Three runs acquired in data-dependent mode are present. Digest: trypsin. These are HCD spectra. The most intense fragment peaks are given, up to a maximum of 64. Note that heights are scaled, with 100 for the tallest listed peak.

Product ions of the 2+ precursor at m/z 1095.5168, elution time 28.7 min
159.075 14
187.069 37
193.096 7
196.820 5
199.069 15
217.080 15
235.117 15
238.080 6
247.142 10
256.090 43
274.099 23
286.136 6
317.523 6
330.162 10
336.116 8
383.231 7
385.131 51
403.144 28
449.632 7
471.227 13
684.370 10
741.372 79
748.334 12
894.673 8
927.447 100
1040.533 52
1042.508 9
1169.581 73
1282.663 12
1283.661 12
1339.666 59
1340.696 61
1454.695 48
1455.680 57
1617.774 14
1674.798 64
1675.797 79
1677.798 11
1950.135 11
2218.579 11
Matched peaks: y_4+ = 471.227, y_6+ +GR = 684.370, y_7+ +G = 741.372, y_8+ +W = 927.447, y_9+ +I = 1040.533, y_10+ +E = 1169.581, y_11+ +I = 1282.663, y_12+ +G = 1339.666, y_13+ +D = 1454.695, y_14+ +Y = 1617.774, y_15+ +G = 1674.798, b_2+ +DA = 187.069, b_3+ +S = 274.099, b_4+ +E = 403.144, b_3-H2O+ = 256.090, b_4-H2O+ = 385.131, a_2+ = 159.075, internal SE-H2O = 199.069, internal SE = 217.080, internal PH = 235.117, internal DGI = 286.136, internal SEL = 330.162, internal GYD = 336.116, y_11+ 13C = 1283.661, y_15+ 13C = 1675.797
Sequences that fit: {"DASELGYDGIEIWGGRPHAF": "99%"}
Modified residues: none | Calculated monoisotopic mass: 2189.0178 Da | Matched intensity: 79% | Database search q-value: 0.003 | Neutral mass: 2189.019 Da | Specificity: one end was not made by the enzyme